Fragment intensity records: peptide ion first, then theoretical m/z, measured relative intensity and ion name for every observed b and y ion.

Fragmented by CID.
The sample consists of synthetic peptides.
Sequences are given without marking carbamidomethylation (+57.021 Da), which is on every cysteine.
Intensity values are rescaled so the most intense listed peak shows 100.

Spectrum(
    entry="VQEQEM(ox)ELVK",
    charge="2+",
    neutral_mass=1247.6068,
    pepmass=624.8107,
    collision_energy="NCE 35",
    peaks=[(228.1343, 24, "b2"), (246.1812, 4, "y2"), (318.1753, 1, "y5²⁺"), (357.1768, 8, "b3"), (359.2653, 3, "y3"), (446.7259, 1, "y7²⁺"), (485.2354, 4, "b4"), (488.3079, 6, "y4"), (511.2472, 6, "y8²⁺"), (575.2764, 13, "y9²⁺"), (614.2780, 4, "b5"), (635.3433, 9, "y5"), (761.3134, 4, "b6"), (764.3859, 15, "y6"), (890.3560, 3, "b7"), (892.4445, 22, "y7"), (1003.4401, 17, "b8"), (1021.4871, 100, "y8"), (1102.5085, 19, "b9"), (1149.5457, 1, "y9")]
)

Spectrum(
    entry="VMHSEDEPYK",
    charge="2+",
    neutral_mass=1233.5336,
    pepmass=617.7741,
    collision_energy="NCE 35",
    peaks=[(231.1162, 2, "b2"), (310.1761, 1, "y2"), (326.1529, 1, "y5²⁺"), (350.1420, 3, "b6²⁺"), (368.1751, 10, "b3"), (407.2289, 12, "y3"), (434.1902, 1, "y7²⁺"), (455.2071, 3, "b4"), (463.1896, 1, "b8²⁺"), (502.7196, 100, "y8²⁺"), (536.2715, 15, "y4"), (544.7213, 1, "b9²⁺"), (568.2399, 13, "y9²⁺"), (584.2497, 5, "b5"), (651.2985, 5, "y5"), (699.2767, 17, "b6"), (780.3410, 6, "y6"), (828.3193, 13, "b7"), (867.3730, 26, "y7"), (925.3720, 1, "b8"), (1004.4319, 13, "y8"), (1088.4353, 5, "b9"), (1135.4724, 1, "y9")]
)

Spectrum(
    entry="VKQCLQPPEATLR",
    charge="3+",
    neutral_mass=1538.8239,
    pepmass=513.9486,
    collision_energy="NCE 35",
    peaks=[(175.1190, 1, "y1"), (195.1290, 1, "y3²⁺"), (228.1707, 3, "b2"), (230.6475, 1, "y4²⁺"), (288.2030, 1, "y2"), (295.1689, 1, "y5²⁺"), (315.1756, 1, "b5²⁺"), (343.6952, 3, "y6²⁺"), (356.2292, 2, "b3"), (379.2049, 17, "b6²⁺"), (389.2507, 1, "y3"), (392.2216, 100, "y7²⁺"), (427.7313, 3, "b7²⁺"), (456.2509, 2, "y8²⁺"), (460.2878, 2, "y4"), (476.2577, 1, "b8²⁺"), (516.2599, 1, "b4"), (540.7789, 1, "b9²⁺"), (576.2975, 1, "b10²⁺"), (589.3304, 1, "y5"), (592.8082, 1, "y10²⁺"), (629.3439, 6, "b5"), (656.8375, 15, "y11²⁺"), (683.3634, 1, "b12²⁺"), (686.3832, 8, "y6"), (720.8850, 2, "y12²⁺"), (757.4025, 32, "b6"), (783.4359, 23, "y7"), (854.4553, 1, "b7"), (911.4945, 1, "y8"), (1080.5507, 1, "b9")]
)